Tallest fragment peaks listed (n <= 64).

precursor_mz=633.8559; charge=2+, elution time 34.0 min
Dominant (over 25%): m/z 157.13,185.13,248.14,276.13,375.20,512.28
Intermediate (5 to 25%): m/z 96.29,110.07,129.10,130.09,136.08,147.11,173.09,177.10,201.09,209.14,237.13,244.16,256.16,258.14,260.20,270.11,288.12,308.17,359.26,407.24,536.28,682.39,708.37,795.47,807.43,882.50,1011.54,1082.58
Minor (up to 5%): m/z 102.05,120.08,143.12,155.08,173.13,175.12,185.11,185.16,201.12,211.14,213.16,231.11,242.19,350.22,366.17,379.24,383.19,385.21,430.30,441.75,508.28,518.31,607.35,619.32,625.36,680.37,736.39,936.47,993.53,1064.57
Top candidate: AIAESIGIHVEK
Est. probability: 0.99
Matched intensity: 61%
Bonds covered: 8 of 11
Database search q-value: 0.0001
Protein's organism: Escherichia coli
Precursor neutral mass: 1265.697 Da
Residues whose order the peaks leave open: A1-I2, H9-E11
Interpreted peaks: 102.05 = E immonium | 110.07 = H immonium | 129.10 = y1-H2O | 130.09 = y1-NH3 | 147.11 = y1 | 157.13 = a2 | 173.09 = int(AE-CO) | 173.13 = int(SI-CO) | 185.13 = b2 | 201.09 = int(AE) | 201.12 = int(SI) | 209.14 = int(HV-CO) | 237.13 = int(HV) | 256.16 = b3 | 258.14 = y2-H2O | 270.11 = int(AES-H2O) | 288.12 = int(AES) | 308.17 = int(GIH) | 350.22 = int(IHV) | 366.17 = int(HVE) | 385.21 = b4 | 407.24 = int(GIHV) | 441.75 = y8 2+ | 512.28 = y4 | 607.35 = y5-H2O | 625.36 = y5 | 682.39 = y6 | 795.47 = y7 | 882.50 = y8 | 993.53 = y9-H2O | 1011.54 = y9 | 1064.57 = y10-H2O | 1082.58 = y10

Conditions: Sample: Escherichia coli. Cleavage enzyme: trypsin. Setup: Q Exactive, HCD.